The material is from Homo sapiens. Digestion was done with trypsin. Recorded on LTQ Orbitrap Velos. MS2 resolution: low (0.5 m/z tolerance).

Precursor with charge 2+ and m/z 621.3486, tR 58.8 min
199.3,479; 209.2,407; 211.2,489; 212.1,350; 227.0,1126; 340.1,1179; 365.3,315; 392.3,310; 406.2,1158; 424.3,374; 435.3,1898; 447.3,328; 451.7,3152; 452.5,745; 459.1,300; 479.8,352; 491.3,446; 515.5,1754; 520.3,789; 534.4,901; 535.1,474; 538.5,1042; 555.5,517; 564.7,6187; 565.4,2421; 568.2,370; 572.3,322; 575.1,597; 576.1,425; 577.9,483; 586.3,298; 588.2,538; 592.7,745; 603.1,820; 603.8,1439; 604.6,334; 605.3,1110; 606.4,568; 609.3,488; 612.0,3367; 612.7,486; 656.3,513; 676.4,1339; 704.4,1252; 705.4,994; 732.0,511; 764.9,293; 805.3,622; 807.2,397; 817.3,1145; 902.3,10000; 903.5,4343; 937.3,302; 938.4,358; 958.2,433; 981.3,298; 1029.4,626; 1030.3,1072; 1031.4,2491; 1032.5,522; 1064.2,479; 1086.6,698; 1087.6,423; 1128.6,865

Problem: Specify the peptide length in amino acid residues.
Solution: A total of 11 residues.

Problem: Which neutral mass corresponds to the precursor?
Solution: (m/z − 1.00728) × 2 = 1240.683 Da.

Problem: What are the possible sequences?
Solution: IPEPEAAVLFR - high, 99%

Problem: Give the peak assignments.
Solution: 435.3 y3, 534.4 y4, 605.3 y5, 676.4 y6, 902.3 y8, 451.7 y8^2, 1031.4 y9, 1128.6 y10, 564.7 y10^2, 211.2 b2, 340.1 b3, 807.2 b8, 609.3 a6, 612.0 precursor-18^2, 606.4 y5 13C, 903.5 y8 13C, 1032.5 y9 13C

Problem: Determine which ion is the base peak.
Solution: m/z 902.3: y8, the last 8 residues (PEAAVLFR), charge 1+.

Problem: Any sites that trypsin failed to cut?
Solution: No.

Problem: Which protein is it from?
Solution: Tribbles homolog 3 (TRIB3, Q96RU7), residues 154 to 164.

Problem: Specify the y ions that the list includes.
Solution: y3, y4, y5, y6, y8, y9 and y10.